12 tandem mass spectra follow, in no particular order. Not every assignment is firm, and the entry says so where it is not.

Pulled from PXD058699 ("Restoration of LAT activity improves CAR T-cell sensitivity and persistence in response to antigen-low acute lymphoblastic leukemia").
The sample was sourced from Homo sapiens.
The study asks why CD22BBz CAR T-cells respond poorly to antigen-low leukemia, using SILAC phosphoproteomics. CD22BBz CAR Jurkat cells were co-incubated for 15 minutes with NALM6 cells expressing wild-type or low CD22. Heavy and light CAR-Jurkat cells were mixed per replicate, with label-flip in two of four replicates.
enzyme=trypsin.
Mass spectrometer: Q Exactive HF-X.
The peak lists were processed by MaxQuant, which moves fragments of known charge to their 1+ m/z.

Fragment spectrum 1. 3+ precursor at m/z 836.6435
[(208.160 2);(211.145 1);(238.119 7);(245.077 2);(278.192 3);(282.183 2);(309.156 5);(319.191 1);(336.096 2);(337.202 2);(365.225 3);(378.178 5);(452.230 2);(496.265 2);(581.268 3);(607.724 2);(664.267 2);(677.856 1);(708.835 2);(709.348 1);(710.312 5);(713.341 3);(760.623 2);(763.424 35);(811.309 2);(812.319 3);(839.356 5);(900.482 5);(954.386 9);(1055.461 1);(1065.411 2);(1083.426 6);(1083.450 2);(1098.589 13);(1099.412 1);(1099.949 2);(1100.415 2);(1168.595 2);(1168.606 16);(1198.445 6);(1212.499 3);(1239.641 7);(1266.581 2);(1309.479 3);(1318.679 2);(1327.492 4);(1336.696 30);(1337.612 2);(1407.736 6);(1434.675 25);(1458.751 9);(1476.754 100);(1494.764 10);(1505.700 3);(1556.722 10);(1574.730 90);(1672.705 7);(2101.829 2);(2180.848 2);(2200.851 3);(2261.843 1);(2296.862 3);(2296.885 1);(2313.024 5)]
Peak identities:
mz,ion
208.16,y2
337.20,y3
452.23,y4
581.27,y5
710.31,y6
839.36,y7
954.39,y8
1083.43,y9
1198.45,y10
1327.49,y11
211.15,b2
282.18,b3
319.19,y3-H2O
1065.41,y9-H2O
1309.48,y11-H2O
1100.42,y19-H3PO4²⁺
2296.86,y20-H3PO4
1083.45,b10-H3PO4
1212.50,b11-H3PO4
664.27,b12-H3PO4²⁺
Interpretation: LPALS(ph)HS(ph)EGEEDEDEEEDEGK(+4) - strong, 90%
Formula: C94H140[2H]4N24O52P2; Precursor mass error: -0.0 ppm; Neutral mass: 2506.909 Da

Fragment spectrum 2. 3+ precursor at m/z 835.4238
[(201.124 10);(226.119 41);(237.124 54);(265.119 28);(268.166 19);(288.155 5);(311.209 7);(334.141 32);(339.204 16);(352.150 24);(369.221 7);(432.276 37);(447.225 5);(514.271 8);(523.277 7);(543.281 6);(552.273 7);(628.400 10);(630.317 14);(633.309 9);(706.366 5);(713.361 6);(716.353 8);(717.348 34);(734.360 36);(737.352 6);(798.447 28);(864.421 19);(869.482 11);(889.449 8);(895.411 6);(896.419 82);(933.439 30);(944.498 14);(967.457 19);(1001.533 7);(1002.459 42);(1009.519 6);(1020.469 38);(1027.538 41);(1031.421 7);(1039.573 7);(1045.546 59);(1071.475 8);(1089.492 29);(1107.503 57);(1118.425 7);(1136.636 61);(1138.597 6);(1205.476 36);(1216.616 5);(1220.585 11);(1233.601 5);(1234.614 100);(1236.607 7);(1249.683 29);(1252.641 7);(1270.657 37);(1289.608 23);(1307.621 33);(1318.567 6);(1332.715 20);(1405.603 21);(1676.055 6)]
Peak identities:
mz,ion
896.42,y7
967.46,y8
1234.61,y11
633.31,b7
734.36,b8
944.50,b10
1045.55,b11
523.28,b11²⁺
1270.66,b13
798.45,y7-H3PO4
869.48,y8-H3PO4
1136.64,y11-H3PO4
1216.62,y11-H2O
716.35,b8-H2O
1027.54,b11-H2O
514.27,b11-H2O²⁺
1252.64,b13-H2O
706.37,a8
268.17,internal PGL
339.20,internal PGLA
Interpretation: APQAGAHTPLTPQPGLAPQQQS(ph)PK(+4) - strong, 90%
Formula: C106H167[2H]4N32O36P; Precursor mass error: -1.1 ppm; Neutral mass: 2503.250 Da

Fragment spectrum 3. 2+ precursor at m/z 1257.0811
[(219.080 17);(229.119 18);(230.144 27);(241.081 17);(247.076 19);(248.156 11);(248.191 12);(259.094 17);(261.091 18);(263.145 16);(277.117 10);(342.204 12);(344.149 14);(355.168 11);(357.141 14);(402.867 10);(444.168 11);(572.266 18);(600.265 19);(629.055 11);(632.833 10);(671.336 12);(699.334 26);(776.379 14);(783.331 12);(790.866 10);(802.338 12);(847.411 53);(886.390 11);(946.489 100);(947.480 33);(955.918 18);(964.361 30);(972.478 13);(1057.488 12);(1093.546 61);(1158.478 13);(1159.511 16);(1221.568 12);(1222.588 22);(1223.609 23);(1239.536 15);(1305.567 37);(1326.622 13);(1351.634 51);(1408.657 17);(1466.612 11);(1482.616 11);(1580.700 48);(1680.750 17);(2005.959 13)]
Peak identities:
mz,ion
263.15,y2
248.16,b2
776.38,b8
847.41,b9
946.49,b10
1093.55,b11
1222.59,b12
1351.63,b13
1408.66,b14
1580.70,b16
790.87,b16²⁺
230.14,b2-H2O
219.08,internal DM-CO
229.12,internal DL
241.08,internal EE-H2O
247.08,internal DM
259.09,internal EE
277.12,internal FE
342.20,internal DLL
344.15,internal DDL
357.14,internal PSGD
Interpretation: DK(+4)PSGDTAAVFEEGGDVDDLLDMI - strong, 90%
Formula: C106H161[2H]4N25O43S; Precursor mass error: +0.5 ppm; Neutral mass: 2512.148 Da

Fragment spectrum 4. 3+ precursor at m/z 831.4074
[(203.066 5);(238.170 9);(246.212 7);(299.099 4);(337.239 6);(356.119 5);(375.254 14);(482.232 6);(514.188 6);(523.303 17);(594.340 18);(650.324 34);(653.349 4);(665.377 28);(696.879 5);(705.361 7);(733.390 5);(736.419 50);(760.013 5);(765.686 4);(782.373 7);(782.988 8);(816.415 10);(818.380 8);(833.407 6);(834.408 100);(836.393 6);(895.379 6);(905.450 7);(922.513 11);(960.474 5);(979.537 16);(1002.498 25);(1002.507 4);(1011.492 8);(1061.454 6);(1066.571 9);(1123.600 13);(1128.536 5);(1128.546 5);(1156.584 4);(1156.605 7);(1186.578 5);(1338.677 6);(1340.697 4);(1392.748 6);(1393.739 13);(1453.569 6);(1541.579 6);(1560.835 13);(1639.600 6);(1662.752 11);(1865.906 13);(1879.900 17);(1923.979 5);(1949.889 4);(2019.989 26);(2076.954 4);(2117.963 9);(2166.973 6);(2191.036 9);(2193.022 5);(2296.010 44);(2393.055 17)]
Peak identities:
mz,ion
482.23,y5
650.32,y7
834.41,y9
905.45,y10
1002.50,y11
2117.96,y23
246.21,b2
375.25,b3
1128.54,y13-H3PO4
1865.91,y21-H3PO4
2019.99,y23-H3PO4
1392.75,b15-H3PO4
696.88,b15-H3PO4²⁺
1560.84,b17-H3PO4
Interpretation: LK(+4)EPGPPLASSQGGS(ph)PAPSPAGC(cam)GGK(+4) - weak, 55% / LK(+4)EPGPPLASS(ph)QGGSPAPSPAGC(cam)GGK(+4) - very weak, 20% / LK(+4)EPGPPLAS(ph)SQGGSPAPSPAGC(cam)GGK(+4) - very weak, 15%
Neutral mass: 2491.200 Da

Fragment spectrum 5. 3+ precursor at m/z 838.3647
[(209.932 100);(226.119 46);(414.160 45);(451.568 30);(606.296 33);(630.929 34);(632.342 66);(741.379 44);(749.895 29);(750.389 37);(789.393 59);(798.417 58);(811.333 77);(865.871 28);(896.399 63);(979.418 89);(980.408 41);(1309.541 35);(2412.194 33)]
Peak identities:
mz,ion
632.34,y5
896.40,y7
1309.54,y12
811.33,b8
979.42,b10
798.42,y7-H3PO4
606.30,y12-H3PO4²⁺
226.12,internal QP
414.16,internal PSGGD
Interpretation: GSGHSQEQPAPQPSGGDPS(ph)PPQER(+6) - weak, 60%
Neutral mass: 2512.072 Da

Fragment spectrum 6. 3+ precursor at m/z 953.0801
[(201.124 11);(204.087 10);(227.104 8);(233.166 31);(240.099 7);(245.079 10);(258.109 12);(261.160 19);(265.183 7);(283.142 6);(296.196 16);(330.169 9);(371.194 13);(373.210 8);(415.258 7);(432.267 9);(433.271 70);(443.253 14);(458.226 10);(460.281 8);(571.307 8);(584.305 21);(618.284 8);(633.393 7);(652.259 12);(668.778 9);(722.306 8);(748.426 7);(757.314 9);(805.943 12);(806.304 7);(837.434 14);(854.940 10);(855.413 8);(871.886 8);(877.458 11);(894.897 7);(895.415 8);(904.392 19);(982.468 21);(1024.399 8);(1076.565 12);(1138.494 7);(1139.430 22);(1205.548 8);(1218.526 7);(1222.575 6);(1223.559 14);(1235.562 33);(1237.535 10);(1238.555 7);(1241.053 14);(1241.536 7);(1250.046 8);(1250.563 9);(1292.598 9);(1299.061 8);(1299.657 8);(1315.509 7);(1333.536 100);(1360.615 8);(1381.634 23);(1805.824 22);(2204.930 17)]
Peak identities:
mz,ion
265.18,y2
433.27,y4
633.39,y6
748.43,y7
877.46,y8
1222.58,y11
1299.06,y24²⁺
261.16,b2
982.47,b8
1223.56,b11
1381.63,b13
415.26,y4-H2O
1250.05,y24-H3PO4²⁺
1205.55,b11-H2O
1292.60,b12-H2O
233.17,a2
283.14,internal PAN
Interpretation: FLADEDR(+6)EPGSSASS(ph)DTEEDSLPANK(+4) - weak, 55% / FLADEDR(+6)EPGSSAS(ph)SDTEEDSLPANK(+4) - very weak, 25%
Neutral mass: 2856.218 Da

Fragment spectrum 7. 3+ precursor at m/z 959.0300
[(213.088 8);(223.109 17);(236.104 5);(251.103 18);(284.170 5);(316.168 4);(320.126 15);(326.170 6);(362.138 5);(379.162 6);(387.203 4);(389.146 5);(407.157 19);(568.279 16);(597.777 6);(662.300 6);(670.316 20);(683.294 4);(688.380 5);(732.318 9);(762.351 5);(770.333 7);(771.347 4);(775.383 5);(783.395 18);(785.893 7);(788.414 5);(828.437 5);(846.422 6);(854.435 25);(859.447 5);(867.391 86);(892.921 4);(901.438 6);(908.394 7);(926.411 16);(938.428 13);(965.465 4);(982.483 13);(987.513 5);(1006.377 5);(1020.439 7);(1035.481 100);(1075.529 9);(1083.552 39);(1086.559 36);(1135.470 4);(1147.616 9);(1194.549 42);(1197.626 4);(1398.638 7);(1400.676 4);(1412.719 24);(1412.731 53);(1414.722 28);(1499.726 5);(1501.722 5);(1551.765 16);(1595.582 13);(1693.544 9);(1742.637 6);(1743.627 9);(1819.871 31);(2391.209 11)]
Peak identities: no assignments
Interpretation: DDDDDDVSFAK(+4)WM(ox)S(ph)S(ph)FWGHSWR(+6) - very weak, 20% / DDDDDDVSFAK(+4)WM(ox)SS(ph)FWGHS(ph)WR(+6) - very weak, 5% / DDDDDDVSFAK(+4)WM(ox)S(ph)SFWGHS(ph)WR(+6) - very weak, 5%
Neutral mass: 2874.068 Da

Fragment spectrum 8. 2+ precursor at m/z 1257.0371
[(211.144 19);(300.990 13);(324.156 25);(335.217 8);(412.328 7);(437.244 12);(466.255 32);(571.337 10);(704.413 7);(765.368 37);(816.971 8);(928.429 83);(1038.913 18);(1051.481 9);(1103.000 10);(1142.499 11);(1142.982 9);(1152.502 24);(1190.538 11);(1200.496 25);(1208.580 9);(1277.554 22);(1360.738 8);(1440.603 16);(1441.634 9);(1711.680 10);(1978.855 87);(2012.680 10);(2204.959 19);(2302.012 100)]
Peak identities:
mz,ion
335.22,y3
466.26,y4
765.37,y7
928.43,y8
1190.54,y10
1277.55,y11
1440.60,y12
1038.91,y18²⁺
1200.50,y21²⁺
211.14,b2
437.24,b4
1711.68,y15-H3PO4
1978.86,y18-H3PO4
2204.96,y20-H3PO4
1103.00,y20-H3PO4²⁺
1142.98,y20-H2O²⁺
2302.01,y21-H3PO4
324.16,internal PPE
Interpretation: LPPEPGLS(ph)DSYSFDYPSDMGPR(+6) - weak, 60% / LPPEPGLSDS(ph)YSFDYPSDMGPR(+6) - very weak, 35%
Neutral mass: 2512.060 Da

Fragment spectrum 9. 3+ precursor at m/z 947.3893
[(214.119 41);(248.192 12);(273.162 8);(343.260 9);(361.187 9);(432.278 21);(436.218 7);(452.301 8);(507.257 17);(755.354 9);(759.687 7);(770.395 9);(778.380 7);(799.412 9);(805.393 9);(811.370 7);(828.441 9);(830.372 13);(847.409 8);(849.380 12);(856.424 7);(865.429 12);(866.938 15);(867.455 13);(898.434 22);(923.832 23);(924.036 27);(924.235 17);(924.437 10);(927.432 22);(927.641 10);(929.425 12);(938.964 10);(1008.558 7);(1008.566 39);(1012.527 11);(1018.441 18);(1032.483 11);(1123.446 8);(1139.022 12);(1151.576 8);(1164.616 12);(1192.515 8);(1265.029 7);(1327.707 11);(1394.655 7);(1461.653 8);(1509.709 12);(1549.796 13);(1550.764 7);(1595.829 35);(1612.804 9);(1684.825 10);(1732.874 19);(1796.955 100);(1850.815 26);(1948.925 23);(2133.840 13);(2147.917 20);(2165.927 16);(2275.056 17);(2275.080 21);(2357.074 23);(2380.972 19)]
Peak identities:
mz,ion
452.30,y4
1151.58,y11
1394.66,y13
1509.71,y14
755.35,y14²⁺
214.12,b2
361.19,b3
811.37,y15-NH3²⁺
1850.82,y17-H2O
2165.93,y20-H2O
1265.03,y23-H3PO4²⁺
Interpretation: VNFS(ph)EEGETEEDDQDSSHSSVTTVK(+4) - weak, 55% / VNFSEEGET(ph)EEDDQDSSHSSVTTVK(+4) - very weak, 35%
Neutral mass: 2839.146 Da

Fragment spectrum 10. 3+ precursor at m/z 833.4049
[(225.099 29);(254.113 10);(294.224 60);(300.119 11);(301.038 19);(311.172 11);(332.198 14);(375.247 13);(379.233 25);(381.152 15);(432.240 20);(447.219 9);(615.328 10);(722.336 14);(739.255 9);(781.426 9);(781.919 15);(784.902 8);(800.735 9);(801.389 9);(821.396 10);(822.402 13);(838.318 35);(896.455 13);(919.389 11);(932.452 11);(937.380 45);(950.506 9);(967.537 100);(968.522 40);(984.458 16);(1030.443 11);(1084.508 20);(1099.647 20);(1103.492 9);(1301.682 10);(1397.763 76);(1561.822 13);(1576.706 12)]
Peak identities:
mz,ion
294.22,y2
967.54,y8
1099.65,y9
1561.82,y13
781.43,y13²⁺
225.10,b2
739.26,b6
838.32,b7
937.38,b8
950.51,y8-NH3
381.15,b4-H2O
919.39,b8-H2O
800.74,prec-H3PO4³⁺
300.12,internal PSD
432.24,internal PSDK(+4)
Interpretation: HSSSPY(ph)VVYPSDK(+4)PFLNSDLR(+6) - weak, 45% / HSSS(ph)PYVVYPSDK(+4)PFLNSDLR(+6) - very weak, 35% / HSS(ph)SPYVVYPSDK(+4)PFLNSDLR(+6) - very weak, 10%
Neutral mass: 2497.193 Da

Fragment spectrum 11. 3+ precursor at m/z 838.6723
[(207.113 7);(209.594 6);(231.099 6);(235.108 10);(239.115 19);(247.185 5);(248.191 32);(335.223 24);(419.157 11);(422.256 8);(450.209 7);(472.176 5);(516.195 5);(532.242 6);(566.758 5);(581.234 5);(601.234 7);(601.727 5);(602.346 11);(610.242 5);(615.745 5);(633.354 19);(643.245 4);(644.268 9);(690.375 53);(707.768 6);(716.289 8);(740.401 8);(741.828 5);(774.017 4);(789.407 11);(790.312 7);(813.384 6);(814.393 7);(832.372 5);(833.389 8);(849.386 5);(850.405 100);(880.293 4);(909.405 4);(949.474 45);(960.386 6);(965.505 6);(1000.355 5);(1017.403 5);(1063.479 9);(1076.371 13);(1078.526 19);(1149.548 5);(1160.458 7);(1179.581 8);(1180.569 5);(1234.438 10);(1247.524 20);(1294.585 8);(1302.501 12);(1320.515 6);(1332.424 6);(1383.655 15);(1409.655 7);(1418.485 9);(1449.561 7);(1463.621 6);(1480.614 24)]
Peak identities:
mz,ion
335.22,y3
422.26,y4
633.35,y6
690.38,y7
850.41,y8
949.47,y9
1078.53,y10
1294.59,y12
239.12,b2
450.21,b4
1076.37,b9
832.37,y16-H2O²⁺
1418.49,b13-H2O
231.10,internal TE
Interpretation: HTPNTS(ph)DNEGSDTEVC(cam)GPNSPSK(+4) - weak, 50% / HTPNT(ph)SDNEGSDTEVC(cam)GPNSPSK(+4) - weak, 45%
Neutral mass: 2512.995 Da

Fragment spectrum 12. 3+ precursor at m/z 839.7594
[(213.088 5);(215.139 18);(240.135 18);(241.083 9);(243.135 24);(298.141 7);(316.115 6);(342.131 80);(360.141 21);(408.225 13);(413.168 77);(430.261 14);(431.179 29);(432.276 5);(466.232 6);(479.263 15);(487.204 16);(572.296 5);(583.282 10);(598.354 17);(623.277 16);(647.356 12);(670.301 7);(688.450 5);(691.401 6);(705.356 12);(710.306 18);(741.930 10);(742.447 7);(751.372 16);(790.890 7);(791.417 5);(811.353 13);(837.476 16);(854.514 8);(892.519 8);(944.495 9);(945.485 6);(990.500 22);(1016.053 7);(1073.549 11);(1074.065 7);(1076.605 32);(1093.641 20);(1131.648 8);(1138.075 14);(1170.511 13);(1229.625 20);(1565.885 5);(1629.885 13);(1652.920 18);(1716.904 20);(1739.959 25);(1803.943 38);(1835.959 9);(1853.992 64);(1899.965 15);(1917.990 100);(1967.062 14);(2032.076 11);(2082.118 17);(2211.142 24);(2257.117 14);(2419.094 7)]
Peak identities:
mz,ion
688.45,y6
691.40,y13²⁺
741.93,y14²⁺
1629.89,y15
1716.90,y16
1803.94,y17
1917.99,y18
1016.05,y19²⁺
1073.55,y20²⁺
1138.08,y21²⁺
243.14,b2
487.20,b4
1565.89,y15-CH4SO
1652.92,y16-CH4SO
1739.96,y17-CH4SO
1853.99,y18-CH4SO
1899.97,y18-H2O
2211.14,y21-CH4SO
2257.12,y21-H2O
215.14,a2
Interpretation: LEEDINSSM(ox)TNSTAASR(+6)PPVTLR(+6) - strong, 90%
Formula: C90[13C]12H173N31O40S; Precursor mass error: -0.6 ppm; Neutral mass: 2516.256 Da